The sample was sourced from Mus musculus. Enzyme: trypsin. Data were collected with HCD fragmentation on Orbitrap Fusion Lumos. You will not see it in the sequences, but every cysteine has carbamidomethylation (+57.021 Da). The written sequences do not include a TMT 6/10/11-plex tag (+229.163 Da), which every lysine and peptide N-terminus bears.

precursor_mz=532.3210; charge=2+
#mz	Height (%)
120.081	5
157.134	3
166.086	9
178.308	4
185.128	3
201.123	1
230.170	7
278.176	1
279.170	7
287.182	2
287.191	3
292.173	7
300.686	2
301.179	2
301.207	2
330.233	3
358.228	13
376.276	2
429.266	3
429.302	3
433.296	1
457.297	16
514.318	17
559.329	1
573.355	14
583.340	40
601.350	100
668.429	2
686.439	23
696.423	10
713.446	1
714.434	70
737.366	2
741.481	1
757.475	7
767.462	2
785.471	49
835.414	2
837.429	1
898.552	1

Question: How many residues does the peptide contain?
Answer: 9 residues.

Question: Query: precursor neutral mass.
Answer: 1062.627 Da [(m/z − 1.00728) × 2].

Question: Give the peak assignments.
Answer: b5+ (601.350), b6+ (714.434), b7+ (785.471), b5-H2O+ (583.340), a6+ (686.439), b4+ (514.318), b3+ (457.297), a5+ (573.355), b2+ (358.228), b6-H2O+ (696.423), y1+ (166.086), y2+ (279.170), tag ion (230.170), a7+ (757.475), Imm-F (120.081), a2+ (330.233), b1+ (287.191), internal LA (185.128), internal LA-CO (157.134), a3+ (429.302), b7-H2O+ (767.462), internal SL (201.123), b8+ (898.552)

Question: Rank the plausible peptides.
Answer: GAVGSLALF (prob. 99%)

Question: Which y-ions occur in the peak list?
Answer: y1 and y2.

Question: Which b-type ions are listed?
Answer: b1, b2, b3, b4, b5, b6, b7 and b8.